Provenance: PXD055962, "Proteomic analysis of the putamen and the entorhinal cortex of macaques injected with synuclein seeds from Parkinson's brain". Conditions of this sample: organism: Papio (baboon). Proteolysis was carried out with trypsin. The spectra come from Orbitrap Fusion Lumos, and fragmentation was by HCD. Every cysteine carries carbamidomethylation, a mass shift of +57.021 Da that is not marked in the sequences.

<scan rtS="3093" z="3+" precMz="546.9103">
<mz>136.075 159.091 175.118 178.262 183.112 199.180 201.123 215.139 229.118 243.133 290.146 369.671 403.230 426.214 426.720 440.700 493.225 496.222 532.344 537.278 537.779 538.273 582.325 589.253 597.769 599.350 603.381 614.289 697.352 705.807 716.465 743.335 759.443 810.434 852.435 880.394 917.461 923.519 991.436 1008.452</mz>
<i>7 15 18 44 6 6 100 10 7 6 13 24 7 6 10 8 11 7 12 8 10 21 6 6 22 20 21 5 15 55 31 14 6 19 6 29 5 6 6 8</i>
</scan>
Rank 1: DISEWQHEEFYR
Reliability: 99%
Chemical formula: C74H99N19O24
Theoretical neutral mass: 1637.7110 Da
Explained intensity: 46%
Cleavages seen: 7 of 11
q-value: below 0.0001
Labelled peaks:
- 175.118: y1
- 614.289: y4
- 743.335: y5
- 880.394: y6
- 440.700: y6 2+
- 1008.452: y7
- 597.769: y8 2+
- 705.807: y10 2+
- 229.118: b2
- 589.253: y8-NH3 2+
- 201.123: a2
- 136.075: imm Y
- 159.091: imm W